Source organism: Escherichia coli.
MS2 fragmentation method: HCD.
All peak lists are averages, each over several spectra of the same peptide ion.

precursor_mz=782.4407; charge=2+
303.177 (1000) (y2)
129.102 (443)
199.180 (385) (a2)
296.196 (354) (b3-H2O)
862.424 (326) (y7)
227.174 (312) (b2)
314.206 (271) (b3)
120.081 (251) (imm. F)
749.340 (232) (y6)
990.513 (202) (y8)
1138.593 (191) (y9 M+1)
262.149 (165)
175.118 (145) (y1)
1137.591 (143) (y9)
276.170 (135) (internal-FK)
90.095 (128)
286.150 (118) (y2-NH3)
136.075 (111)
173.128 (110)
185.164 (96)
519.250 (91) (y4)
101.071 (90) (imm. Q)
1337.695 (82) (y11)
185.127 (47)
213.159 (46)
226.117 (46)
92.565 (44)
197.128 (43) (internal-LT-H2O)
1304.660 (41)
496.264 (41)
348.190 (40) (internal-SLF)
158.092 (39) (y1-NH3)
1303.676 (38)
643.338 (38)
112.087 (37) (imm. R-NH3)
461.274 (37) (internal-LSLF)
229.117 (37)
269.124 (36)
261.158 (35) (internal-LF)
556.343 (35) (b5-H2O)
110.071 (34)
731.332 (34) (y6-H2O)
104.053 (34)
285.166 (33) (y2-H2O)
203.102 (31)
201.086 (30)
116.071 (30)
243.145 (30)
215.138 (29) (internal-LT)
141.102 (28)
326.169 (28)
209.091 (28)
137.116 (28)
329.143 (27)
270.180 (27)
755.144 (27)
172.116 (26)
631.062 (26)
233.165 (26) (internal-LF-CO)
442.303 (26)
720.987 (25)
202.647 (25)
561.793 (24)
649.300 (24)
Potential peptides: {"LLSLFKLTETDQR": 0.99}
PTMs: none | Calculated monoisotopic mass: 1562.8668 Da | Matched intensity: 70% | Cleavages seen: 9 of 12